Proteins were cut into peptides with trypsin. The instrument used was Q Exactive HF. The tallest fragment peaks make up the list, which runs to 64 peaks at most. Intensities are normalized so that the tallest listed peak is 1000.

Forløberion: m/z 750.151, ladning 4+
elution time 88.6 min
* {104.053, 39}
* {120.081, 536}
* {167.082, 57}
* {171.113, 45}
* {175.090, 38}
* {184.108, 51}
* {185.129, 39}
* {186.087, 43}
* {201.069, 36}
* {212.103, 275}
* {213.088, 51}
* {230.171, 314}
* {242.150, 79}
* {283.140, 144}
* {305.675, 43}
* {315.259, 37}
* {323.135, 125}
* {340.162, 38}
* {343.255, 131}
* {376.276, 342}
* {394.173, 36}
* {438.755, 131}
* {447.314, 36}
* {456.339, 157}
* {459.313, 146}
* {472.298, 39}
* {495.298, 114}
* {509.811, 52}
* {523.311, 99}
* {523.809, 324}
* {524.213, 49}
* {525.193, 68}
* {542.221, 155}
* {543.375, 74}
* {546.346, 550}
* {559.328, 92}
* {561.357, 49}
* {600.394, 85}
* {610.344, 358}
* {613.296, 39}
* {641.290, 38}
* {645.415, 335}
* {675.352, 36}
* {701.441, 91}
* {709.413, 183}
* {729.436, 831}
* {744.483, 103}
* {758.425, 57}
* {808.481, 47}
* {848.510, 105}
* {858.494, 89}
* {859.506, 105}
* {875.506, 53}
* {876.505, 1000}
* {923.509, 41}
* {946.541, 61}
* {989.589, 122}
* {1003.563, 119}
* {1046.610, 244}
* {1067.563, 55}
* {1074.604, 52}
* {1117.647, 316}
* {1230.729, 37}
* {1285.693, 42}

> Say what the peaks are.
* 876.51 = b_6
* 729.44 = b_5
* 546.35 = y_3-CH4SO
* 120.08 = imm(F)
* 610.34 = y_3
* 376.28 = y_1
* 645.42 = y_4-CH4SO
* 1117.65 = b_9
* 230.17 = cleaved tag
* 212.10 = internal PN
* 1046.61 = b_8
* 709.41 = y_4
* 456.34 = b_2
* 542.22 = internal PNAGSD
* 459.31 = y_2-CH4SO
* 283.14 = internal PNA
* 343.26 = b_1
* 989.59 = b_7
* 1003.56 = y_8-CH4SO
* 859.51 = y_6-CH4SO
* 848.51 = a_6
* 744.48 = y_5-CH4SO
* 523.31 = y_2
* 701.44 = a_5
* 858.49 = b_6-H2O
* 600.39 = b_4
* 242.15 = internal IGA
* 543.38 = b_3
* 946.54 = y_7-CH4SO
* 1067.56 = y_8
* 1074.60 = y_9-CH4SO
* 184.11 = internal PN-CO
* 808.48 = y_5
* 171.11 = internal IG
* 305.68 = y_3 2+
* 186.09 = internal NA
* 1285.69 = y_11-CH4SO
* 923.51 = y_6
* 185.13 = internal AL
* 104.05 = imm(M)
* 340.16 = internal PNAG
* 315.26 = a_1
* 1230.73 = b_10
* 675.35 = y_11 2+

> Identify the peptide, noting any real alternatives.
- [+229.1629]-LISGEFIGALAMSEPNAGSDVVSM[+15.9949]K[+229.1629] (very high, 99%)

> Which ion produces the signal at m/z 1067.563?
What appears at m/z 1067.563 is y_8, namely the last 8 residues (GSDVVSMK), charge 1+.

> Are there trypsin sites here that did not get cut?
No missed sites.

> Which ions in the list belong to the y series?
y1, y2, y3, y4, y5, y6, y8 and y11.

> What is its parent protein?
Isovaleryl-CoA dehydrogenase, mitochondrial (Ivd, Q9JHI5), residues 154 to 178.